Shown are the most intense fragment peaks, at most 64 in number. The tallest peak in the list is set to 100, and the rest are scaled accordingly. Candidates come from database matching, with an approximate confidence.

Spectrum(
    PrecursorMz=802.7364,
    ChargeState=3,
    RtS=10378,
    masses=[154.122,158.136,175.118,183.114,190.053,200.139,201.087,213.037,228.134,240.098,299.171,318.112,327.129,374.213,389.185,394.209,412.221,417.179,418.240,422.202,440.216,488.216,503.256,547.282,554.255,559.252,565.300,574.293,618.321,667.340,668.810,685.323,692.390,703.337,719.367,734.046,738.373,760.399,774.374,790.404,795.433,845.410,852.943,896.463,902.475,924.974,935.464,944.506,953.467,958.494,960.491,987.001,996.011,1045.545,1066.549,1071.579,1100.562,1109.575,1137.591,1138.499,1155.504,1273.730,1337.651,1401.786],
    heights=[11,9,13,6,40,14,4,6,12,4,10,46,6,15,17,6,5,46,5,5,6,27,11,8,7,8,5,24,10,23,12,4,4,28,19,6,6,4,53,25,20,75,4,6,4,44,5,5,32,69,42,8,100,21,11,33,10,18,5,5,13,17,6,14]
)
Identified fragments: y1 +R 175.118; y4 +ATA 418.240; y5 +E 547.282; y6 +A 618.321; y7 +T 719.367; y8 +A 790.404; y9 +Y 953.467; y10 +L 1066.549; y11 +A 1137.591; y9-18 935.464; b2-17 240.098; b3-17 327.129; b4-17 440.216; b5-17 554.255; b6-17 667.340; b7-17 738.373
Assignment: QQSINLAQGEAEALYATAEATAR
Estimated probability: 90%
Elemental formula: C101H164N30O38
Explained intensity: 16%
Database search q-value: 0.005
Source protein: Band 7 domain-containing protein (CHLRE_19g750847v5, A0A2K3CNF3)
Protein positions: 291-313
Protein's organism: Chlamydomonas reinhardtii
Measured neutral mass: 2405.187 Da

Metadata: Origin (species): Chlamydomonas reinhardtii. Protease for the digest: trypsin. Spectra from Q Exactive HF.